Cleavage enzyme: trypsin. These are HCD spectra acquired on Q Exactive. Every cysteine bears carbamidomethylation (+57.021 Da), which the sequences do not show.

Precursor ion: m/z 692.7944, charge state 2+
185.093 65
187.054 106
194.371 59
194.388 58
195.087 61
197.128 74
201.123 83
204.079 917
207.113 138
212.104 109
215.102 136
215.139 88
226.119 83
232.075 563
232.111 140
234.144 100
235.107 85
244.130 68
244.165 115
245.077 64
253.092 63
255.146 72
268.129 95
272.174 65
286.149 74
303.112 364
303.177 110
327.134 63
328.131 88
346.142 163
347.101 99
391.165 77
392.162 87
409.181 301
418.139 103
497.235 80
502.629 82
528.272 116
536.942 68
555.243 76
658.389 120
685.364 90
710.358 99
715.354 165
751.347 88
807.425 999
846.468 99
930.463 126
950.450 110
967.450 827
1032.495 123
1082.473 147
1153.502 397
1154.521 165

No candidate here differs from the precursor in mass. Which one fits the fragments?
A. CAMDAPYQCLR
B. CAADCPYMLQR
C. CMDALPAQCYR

Final answer: B, CAADCPYMLQR. Matching b and y ions: 2 for A, 9 for B and 0 for C.

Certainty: 0.99
Peak assignments: 303.177: y2 +QR, 710.358: y5 +YML, 807.425: y6 +P, 967.450: y7 +C, 1082.473: y8 +D, 1153.502: y9 +A, 232.075: b2 +CA, 303.112: b3 +A, 418.139: b4 +D, 286.149: y2-NH3, 204.079: a2, 347.101: internal ADC, 392.162: internal PYM